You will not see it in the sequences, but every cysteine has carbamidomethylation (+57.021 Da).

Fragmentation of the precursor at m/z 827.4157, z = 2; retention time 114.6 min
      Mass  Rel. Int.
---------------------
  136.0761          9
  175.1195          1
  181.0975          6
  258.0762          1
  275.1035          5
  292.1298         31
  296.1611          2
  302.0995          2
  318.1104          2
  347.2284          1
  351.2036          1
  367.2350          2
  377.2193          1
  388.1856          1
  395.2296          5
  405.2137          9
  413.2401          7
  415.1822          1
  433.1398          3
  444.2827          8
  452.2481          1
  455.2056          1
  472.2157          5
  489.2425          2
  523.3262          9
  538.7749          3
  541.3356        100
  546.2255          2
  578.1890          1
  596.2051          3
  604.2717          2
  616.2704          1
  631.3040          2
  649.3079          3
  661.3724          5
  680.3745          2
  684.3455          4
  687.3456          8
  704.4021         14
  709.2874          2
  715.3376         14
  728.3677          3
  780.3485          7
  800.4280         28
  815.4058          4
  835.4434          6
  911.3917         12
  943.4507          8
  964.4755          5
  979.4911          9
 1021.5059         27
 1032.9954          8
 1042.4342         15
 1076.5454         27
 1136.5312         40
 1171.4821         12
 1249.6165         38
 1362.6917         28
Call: YQIIDGEMYPPTVK (99%)
Mods: none | Mass error: +2.9 ppm | Backbone bonds with an ion: 10 of 13 | Source protein: Prostaglandin G/H synthase 2 (PTGS2, P35354) | Residues: 240-253 | Taxon: Homo sapiens | Neutral mass: 1652.817 Da | Order taken from the database: Y1-Q2, T12-K14
Fragment annotation: 136.0761 -> imm(Y); 275.1035 -> b(2)-NH3; 292.1298 -> b(2); 296.1611 -> int(PPT); 302.0995 -> int(DGE); 318.1104 -> int(GEM); 347.2284 -> y(3); 377.2193 -> a(3); 388.1856 -> b(3)-NH3; 395.2296 -> int(PPTV); 405.2137 -> b(3); 415.1822 -> int(IDGE); 433.1398 -> int(DGEM); 444.2827 -> y(4); 523.3262 -> y(5)-H2O; 541.3356 -> y(5); 704.4021 -> y(6); 835.4434 -> y(7); 964.4755 -> y(8); 1021.5059 -> y(9); 1136.5312 -> y(10); 1249.6165 -> y(11); 1362.6917 -> y(12)

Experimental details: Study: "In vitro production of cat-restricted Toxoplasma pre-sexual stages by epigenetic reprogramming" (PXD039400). Species listed for the study: Homo sapiens and Toxoplasma gondii RH. Sample details: strain: RH AP2XII-1 mAID / AP2XI-2 mAID; material: infected human foreskin fibroblast cells; genotype: AP2XII-1 and AP2XI-2 conditional double knockdown (auxin-inducible degron); treatment: indole-3-acetic acid (AP2 depletion); time: 48 h; medium: DMEM with 10% fetal bovine serum. Cleaved with trypsin. The mass spectrometer was Q Exactive HF.